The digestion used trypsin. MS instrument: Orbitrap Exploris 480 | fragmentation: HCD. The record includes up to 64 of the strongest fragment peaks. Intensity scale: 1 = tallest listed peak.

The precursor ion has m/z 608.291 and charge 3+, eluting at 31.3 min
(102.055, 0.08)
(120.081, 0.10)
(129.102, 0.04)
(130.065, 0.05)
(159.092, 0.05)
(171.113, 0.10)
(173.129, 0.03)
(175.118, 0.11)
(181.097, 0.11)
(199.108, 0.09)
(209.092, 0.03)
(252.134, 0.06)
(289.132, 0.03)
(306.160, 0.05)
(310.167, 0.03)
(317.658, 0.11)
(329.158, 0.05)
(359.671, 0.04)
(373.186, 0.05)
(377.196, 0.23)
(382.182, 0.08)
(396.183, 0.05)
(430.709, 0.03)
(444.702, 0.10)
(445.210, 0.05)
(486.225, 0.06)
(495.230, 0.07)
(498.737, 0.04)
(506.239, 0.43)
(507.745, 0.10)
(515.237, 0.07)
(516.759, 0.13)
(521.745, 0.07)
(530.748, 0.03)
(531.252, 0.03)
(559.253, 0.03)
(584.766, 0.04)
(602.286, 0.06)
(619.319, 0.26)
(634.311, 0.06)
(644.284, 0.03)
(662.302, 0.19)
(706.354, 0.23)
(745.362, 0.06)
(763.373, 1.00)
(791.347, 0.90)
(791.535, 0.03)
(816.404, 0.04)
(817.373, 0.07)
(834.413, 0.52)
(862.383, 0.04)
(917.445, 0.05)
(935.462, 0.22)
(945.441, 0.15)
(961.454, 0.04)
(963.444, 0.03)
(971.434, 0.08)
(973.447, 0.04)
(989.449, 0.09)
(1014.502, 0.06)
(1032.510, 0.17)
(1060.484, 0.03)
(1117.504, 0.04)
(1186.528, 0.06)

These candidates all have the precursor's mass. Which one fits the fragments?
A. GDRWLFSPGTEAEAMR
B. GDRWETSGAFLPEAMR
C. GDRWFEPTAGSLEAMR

Candidate C, GDRWFEPTAGSLEAMR. Counting the matched b and y ions gives 7 for A, 7 for B and 24 for C.

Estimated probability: 0.99
Labelled peaks: 763.373 y7, 791.347 b6, 834.413 y8, 506.239 y4, 619.319 y5, 377.196 y3, 706.354 y6, 935.462 y9, 662.302 b5, 1032.510 y10, 516.759 y10^2, 181.097 int. PT-18, 175.118 y1, 171.113 int. PT-28, 444.702 b7^2, 120.081 imm(F), 199.108 int. PT, 989.449 b8, 102.055 imm(E), 971.434 b8-18, 817.373 y8-17, 521.745 b9-18^2, 515.237 b4, 495.230 b8^2, 486.225 b8-18^2, 634.311 a5, 745.362 y7-18, 1014.502 y10-18, 1186.528 b11-18, 602.286 parent-18^3, 306.160 y2, 329.158 b3, 159.092 imm(W), 445.210 int. LEAM, 396.183 b6^2, 917.445 y9-18, 373.186 y7-18^2, 961.454 a8, 816.404 y8-18, 1117.504 b10, 1060.484 b9, 310.167 y5^2, 559.253 b10^2, 644.284 b5-18, 531.252 b9^2 iso1, 289.132 y2-17, 530.748 b9^2